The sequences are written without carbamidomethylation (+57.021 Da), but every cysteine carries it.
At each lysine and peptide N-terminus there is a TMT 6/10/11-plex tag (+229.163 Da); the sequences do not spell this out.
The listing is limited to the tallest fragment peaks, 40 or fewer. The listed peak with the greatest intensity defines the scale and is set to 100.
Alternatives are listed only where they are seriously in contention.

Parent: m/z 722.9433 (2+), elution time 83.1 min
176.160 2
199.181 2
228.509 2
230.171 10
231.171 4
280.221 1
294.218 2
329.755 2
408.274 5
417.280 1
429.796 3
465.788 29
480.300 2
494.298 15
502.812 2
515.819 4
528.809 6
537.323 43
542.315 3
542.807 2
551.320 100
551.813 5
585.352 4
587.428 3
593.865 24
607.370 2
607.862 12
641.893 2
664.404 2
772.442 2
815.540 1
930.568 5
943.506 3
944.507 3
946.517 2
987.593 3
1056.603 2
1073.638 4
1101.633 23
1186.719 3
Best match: KVEDGNILV (0.99)
Chemical formula: C59[13C]8H115N13[15N]2O19
Precursor error: +1.2 ppm
Backbone bonds with an ion: 7 of 8
Source protein: Large ribosomal subunit protein uL23 (RPL25, P04456)
Location: 75-83
Protein's organism: Saccharomyces cerevisiae
Observed mass: 1443.872 Da
Termini: one end was not made by the enzyme
Order not shown by the fragments: V2-E3
Peak identities: 230.171 [whole tag] | 231.171 [y2] | 465.788 [b4^2] | 494.298 [b5^2] | 542.315 [b6-18^2] | 542.807 [b6-17^2] | 551.320 [b6^2] | 587.428 [b1] | 607.862 [b7^2] | 664.404 [b8^2] | 815.540 [b3] | 930.568 [b4] | 987.593 [b5] | 1073.638 [a6] | 1101.633 [b6]

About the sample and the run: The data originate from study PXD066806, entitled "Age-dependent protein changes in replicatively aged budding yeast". This one is from Saccharomyces cerevisiae. Sample conditions: strain: BY4743 (diploid); material: isolated nuclei. The sample was digested using trypsin. Recorded on Q Exactive.